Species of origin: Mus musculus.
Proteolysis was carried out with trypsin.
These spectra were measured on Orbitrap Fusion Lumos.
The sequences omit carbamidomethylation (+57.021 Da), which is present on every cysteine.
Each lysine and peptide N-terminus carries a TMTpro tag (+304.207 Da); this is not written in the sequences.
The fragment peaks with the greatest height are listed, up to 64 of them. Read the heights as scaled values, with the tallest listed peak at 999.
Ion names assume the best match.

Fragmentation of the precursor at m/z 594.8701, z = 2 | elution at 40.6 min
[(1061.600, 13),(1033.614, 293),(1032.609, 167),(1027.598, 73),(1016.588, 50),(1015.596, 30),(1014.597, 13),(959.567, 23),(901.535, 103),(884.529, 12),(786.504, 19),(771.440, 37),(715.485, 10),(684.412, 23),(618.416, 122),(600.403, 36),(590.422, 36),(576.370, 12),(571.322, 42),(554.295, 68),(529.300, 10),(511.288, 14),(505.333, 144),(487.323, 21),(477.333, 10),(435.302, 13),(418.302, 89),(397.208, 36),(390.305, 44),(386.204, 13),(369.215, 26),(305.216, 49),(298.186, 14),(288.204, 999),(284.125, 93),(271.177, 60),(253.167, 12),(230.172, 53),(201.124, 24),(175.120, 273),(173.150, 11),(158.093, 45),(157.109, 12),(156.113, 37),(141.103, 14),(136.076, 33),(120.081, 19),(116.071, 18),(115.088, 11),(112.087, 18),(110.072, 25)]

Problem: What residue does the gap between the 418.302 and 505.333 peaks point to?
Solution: The step is 87.031; serine (S) has residue mass 87.032 and matches it.

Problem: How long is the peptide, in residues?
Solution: A total of 8 residues.

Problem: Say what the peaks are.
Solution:
288.204: y2
175.120: y1
505.333: b2
618.416: b3
901.535: b6
284.125: int(PAD)
418.302: b1
554.295: y5-NH3
271.177: y2-NH3
305.216: tag ion
158.093: y1-NH3
390.305: a1
571.322: y5
771.440: y7
590.422: a3
397.208: int(LPAD)
600.403: b3-H2O
369.215: int(SLPA)
201.124: int(SL)
684.412: y6
487.323: b2-H2O
786.504: b5
112.087: Imm-R-NH3
386.204: y3-NH3
157.109: y1-H2O
477.333: a2

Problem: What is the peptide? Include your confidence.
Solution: LSLPADIR 99%

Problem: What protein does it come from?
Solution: Cyclin-dependent kinase 16 (Cdk16, Q04735), residues 118 to 125; it is shared, with other genes numbering 1.

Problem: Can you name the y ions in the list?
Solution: y1, y2, y5, y6 and y7.

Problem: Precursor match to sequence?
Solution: Theory gives m/z 594.8672; the error is then +4.9 ppm.